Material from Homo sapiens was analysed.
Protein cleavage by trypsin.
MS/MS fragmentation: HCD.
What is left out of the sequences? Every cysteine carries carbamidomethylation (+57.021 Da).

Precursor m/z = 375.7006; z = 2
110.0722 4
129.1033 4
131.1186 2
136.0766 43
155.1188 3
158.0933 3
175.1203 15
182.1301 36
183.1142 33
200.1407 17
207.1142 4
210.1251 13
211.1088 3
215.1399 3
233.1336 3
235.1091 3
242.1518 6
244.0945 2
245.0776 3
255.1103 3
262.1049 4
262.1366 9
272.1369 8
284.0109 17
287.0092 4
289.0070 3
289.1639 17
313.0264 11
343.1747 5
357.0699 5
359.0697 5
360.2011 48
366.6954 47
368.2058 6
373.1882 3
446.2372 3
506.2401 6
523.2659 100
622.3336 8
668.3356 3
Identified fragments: {"175.12": "y1", "289.16": "y2", "360.20": "y3", "523.27": "y4", "262.14": "y4(2+)", "622.33": "y5", "158.09": "y1-NH3", "272.14": "y2-NH3", "343.17": "y3-NH3", "506.24": "y4-NH3", "210.13": "b2-H2O", "211.11": "b2-NH3", "373.19": "b3-H2O", "200.14": "a2", "366.70": "precursor-H2O(2+)", "207.11": "internal YA-CO", "235.11": "internal YA", "136.08": "Y immonium"}
ID: QVYANR
Estimated probability: 99%
Elemental formula: C32H51N11O10
Calculated monoisotopic mass: 749.3820 Da
Error: +6.1 ppm
Intensity explained: 69%
Backbone bonds with an ion: 5 of 5